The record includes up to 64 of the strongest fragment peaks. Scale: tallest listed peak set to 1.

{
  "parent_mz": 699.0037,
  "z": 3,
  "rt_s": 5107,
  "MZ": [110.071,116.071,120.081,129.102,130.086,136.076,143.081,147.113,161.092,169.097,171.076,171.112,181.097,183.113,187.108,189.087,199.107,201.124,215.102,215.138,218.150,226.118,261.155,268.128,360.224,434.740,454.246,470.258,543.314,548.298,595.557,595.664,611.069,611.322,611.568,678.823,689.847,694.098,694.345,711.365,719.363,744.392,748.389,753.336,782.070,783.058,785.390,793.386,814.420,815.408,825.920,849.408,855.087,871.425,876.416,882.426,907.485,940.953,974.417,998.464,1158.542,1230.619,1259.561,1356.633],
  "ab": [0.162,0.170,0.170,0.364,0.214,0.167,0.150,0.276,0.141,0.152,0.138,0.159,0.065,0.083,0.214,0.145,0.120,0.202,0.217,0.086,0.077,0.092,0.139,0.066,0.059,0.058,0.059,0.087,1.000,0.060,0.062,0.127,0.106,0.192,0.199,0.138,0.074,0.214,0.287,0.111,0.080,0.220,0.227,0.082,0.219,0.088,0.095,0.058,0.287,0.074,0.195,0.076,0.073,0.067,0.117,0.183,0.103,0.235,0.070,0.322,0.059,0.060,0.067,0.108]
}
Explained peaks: {"147.113": "y1", "261.155": "y2", "360.224": "y3", "548.298": "y5", "711.365": "y6", "907.485": "y8", "454.246": "y8++", "744.392": "y13++", "825.920": "y14++", "940.953": "y16++", "998.464": "y17++", "215.102": "b2", "129.102": "y1-H2O", "130.086": "y1-NH3", "694.345": "y6-NH3", "187.108": "a2", "136.076": "Y immonium"}
Candidate peptides: {"VDDDYTRPPEPVYSTVNK": "almost certain"}
Monoisotopic mass: 2093.9906 Da
Precursor mass error: -0.6 ppm
Matched intensity: 33%
Source protein: Disks large homolog 2 (DLG2, Q15700)
Organism: Homo sapiens
Observed mass: 2093.989 Da
Cleavage: one end was not made by the enzyme

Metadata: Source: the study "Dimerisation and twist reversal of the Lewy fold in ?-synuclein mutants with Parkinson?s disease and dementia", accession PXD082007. The specimen is from Homo sapiens. Proteolysis was carried out with trypsin. Fragment ions were generated by HCD.